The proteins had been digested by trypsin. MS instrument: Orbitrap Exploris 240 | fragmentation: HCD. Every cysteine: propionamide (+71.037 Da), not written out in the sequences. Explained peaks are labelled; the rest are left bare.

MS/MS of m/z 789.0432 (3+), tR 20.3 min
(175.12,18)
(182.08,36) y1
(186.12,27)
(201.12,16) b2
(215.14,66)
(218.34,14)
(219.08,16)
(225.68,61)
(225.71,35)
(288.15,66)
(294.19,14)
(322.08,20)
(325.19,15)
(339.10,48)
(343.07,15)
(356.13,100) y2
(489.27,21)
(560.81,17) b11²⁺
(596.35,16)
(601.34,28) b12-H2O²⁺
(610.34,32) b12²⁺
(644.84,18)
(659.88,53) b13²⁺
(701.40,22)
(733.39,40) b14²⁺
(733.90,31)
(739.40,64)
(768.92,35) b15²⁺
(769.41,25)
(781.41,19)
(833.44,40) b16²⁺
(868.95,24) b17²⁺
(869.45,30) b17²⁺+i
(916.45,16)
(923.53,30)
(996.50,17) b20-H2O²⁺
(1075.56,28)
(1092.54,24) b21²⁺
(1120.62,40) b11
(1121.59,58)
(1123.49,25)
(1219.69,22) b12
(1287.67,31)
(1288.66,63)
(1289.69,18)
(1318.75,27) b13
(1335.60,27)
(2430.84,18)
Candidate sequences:
1. LSGKPTHVNVSVVM[Oxidation]AEADGTCY (confidence 90%)
Modifications: oxidation on M14 | Calculated mass: 2364.1090 Da | Precursor mass error: -0.5 ppm | Backbone bonds with an ion: 10 of 21 | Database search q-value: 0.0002